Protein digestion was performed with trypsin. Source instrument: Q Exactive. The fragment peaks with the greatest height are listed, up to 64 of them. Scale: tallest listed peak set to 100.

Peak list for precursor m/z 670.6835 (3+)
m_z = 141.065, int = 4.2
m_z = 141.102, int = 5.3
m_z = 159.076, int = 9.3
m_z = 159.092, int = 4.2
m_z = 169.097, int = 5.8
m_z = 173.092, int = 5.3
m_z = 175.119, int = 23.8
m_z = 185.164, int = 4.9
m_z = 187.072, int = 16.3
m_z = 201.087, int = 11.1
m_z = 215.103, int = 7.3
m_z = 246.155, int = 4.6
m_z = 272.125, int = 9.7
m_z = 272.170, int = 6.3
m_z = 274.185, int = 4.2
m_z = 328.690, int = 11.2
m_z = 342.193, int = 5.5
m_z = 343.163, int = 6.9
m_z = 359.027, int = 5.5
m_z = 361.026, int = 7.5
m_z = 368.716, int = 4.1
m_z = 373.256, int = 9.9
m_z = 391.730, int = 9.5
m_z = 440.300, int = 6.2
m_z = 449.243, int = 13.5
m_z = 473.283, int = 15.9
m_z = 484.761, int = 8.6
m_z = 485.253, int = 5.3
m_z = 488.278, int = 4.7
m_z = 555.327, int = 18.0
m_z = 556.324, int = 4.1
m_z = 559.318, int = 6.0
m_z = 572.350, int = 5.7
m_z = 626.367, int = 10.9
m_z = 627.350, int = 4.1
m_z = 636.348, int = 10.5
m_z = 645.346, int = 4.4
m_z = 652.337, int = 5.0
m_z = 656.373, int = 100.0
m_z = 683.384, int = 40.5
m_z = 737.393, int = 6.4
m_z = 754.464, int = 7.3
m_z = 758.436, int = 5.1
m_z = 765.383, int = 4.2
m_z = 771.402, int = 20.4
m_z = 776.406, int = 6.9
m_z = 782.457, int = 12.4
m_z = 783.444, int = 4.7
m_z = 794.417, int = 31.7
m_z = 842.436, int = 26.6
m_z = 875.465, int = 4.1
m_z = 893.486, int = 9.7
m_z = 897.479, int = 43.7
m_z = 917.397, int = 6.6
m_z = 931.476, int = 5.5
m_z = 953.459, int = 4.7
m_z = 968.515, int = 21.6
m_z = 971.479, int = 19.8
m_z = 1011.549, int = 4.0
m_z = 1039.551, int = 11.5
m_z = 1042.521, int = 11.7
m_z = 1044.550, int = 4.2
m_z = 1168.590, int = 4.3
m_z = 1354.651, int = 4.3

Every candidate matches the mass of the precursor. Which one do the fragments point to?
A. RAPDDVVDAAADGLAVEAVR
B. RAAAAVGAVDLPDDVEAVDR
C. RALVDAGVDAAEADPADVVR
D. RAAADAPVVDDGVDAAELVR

C = RALVDAGVDAAEADPADVVR. Matched b and y ions per candidate: 2 for A, 1 for B, 25 for C and 4 for D.

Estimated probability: 90%
Ions assigned: 141.102: int PA-CO | 169.097: int PA | 173.092: int AE-CO | 175.119: y1 | 201.087: int AE | 215.103: int VD | 272.125: int GVD | 274.185: y2 | 328.690: y6 2+ | 342.193: b7 2+ | 343.163: int VDAG | 373.256: y3 | 391.730: b8 2+ | 440.300: b4 | 449.243: b9 2+ | 484.761: b10 2+ | 488.278: y4 | 555.327: b5 | 559.318: y5 | 626.367: b6 | 656.373: y6 | 683.384: b7 | 771.402: y7 | 782.457: b8 | 842.436: y8 | 897.479: b9 | 953.459: y9-H2O | 968.515: b10 | 971.479: y9 | 1039.551: b11 | 1042.521: y10 | 1168.590: b12 | 1354.651: b14
Probable co-eluting peptide: ADGTTDGLADAQVGTYGAVAR (3+), giving 187.072: b2 | 246.155: y2 | 473.283: y5 | 636.348: y6 | 737.393: y7 | 794.417: y8 | 893.486: y9